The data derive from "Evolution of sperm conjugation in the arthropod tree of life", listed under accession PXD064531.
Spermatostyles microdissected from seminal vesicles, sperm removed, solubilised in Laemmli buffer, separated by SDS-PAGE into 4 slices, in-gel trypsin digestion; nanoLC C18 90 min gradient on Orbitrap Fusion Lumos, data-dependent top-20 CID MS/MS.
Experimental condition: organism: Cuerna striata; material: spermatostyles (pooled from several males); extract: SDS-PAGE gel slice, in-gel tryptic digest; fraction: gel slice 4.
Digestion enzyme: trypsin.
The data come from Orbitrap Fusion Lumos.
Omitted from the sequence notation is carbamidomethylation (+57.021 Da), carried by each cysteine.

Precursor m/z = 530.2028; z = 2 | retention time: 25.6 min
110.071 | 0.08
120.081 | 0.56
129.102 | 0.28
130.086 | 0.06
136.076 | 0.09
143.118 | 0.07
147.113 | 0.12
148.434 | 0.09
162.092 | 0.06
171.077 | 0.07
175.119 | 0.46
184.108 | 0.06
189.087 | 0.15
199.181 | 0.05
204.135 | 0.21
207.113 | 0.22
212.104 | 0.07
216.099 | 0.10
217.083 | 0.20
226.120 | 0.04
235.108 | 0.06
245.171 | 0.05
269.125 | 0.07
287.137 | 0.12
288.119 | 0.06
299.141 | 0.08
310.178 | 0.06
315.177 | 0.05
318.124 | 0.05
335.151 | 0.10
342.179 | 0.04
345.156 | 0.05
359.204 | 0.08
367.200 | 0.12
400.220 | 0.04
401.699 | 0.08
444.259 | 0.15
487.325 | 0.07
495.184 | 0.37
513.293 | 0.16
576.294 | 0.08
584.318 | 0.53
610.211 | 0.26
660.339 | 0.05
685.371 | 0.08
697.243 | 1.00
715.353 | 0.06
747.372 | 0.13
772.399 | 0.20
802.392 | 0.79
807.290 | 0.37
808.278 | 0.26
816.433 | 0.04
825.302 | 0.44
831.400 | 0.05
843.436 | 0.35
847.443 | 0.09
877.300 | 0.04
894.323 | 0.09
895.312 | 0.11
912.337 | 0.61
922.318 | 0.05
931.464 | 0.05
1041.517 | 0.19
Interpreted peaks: 120.081 imm F, 175.119 y1, 207.113 a2, 216.099 internal SQ, 235.108 b2, 318.124 y2-17, 335.151 y2, 345.156 b3-18, 495.184 y3, 610.211 y4, 697.243 y5, 807.290 y6-18, 808.278 y6-17, 825.302 y6, 894.323 y7-18, 895.312 y7-17, 912.337 y7
Possible sequences:
1) FSQSDCCR: very strong
Elemental formula: C40H62N14O16S2
Calculated monoisotopic mass: 1058.3910 Da
Intensity explained: 47%
Bonds covered: 7 of 7
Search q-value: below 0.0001
Measured neutral mass: 1058.391 Da
Order not shown by the fragments: none